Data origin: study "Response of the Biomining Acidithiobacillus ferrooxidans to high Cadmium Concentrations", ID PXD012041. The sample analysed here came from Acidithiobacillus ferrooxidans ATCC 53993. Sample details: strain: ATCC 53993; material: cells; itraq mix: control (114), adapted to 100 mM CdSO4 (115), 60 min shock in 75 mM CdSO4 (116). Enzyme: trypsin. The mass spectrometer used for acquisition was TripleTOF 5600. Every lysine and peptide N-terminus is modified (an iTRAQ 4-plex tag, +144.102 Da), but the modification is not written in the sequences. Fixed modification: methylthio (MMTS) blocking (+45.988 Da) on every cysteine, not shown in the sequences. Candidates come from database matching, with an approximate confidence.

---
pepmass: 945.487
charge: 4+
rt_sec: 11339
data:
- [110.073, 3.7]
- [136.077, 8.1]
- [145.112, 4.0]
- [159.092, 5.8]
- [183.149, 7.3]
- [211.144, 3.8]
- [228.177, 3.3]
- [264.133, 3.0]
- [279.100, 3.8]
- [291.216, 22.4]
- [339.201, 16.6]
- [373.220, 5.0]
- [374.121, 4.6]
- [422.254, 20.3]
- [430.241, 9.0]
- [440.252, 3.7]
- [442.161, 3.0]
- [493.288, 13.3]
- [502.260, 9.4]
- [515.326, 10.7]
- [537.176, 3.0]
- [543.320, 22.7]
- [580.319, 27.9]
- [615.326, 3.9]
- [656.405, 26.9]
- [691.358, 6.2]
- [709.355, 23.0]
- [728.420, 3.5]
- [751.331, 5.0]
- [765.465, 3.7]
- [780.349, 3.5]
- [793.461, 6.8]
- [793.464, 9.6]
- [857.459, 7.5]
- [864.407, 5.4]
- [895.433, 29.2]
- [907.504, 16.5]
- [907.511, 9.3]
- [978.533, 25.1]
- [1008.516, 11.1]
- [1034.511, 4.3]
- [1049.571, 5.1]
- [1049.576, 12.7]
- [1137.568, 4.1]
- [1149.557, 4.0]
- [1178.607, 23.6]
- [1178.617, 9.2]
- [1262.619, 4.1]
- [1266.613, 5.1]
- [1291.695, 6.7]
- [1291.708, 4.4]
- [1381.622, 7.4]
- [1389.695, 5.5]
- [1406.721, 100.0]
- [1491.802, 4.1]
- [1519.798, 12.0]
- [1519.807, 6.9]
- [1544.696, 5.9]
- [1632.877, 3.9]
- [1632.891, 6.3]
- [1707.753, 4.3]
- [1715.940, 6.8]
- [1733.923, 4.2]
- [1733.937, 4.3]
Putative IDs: {"LDGILHNAAELDILTPIQYYDEELWESAMK": 0.99}
PTMs: only the fixed ones
Elemental formula: C166[13C]6H264N38[15N]2O53S
Calculated monoisotopic mass: 3777.9055 Da
Explained intensity: 81%
Backbone bonds with an ion: 26 of 29
Protein match: Putative glucose/ribitol short chain dehydrogenase (sdrA, Q9KIW5)
Position in protein: 94-123
Protein's organism: Acidithiobacillus ferrooxidans
Precursor neutral mass: 3777.919 Da
Order taken from the database: L1-D2, P16-Q18
Matched peaks:
110.07  immonium H
136.08  immonium Y
159.09  immonium W
183.15  int. PI-CO
211.14  int. PI
291.22  y1
339.20  int. PIQ
373.22  b2
422.25  y2
430.24  b3
493.29  y3
502.26  int. PIQY
515.33  a4
537.18  int. YDEE
543.32  b4
580.32  y4
656.41  b5
691.36  y5-H2O
709.36  y5
765.47  a6
780.35  int. PIQYYD
793.46  b6
895.43  y6
907.50  b16-NH3(2+)
907.51  b7
978.53  b8
1008.52  y7
1049.58  b9
1137.57  y8
1178.62  b10
1266.61  y9
1291.71  b11
1381.62  y10
1389.70  b12-NH3
1406.72  b12
1519.81  b13
1544.70  y11
1632.89  b14
1707.75  y12
1715.94  b15-H2O
1733.94  b15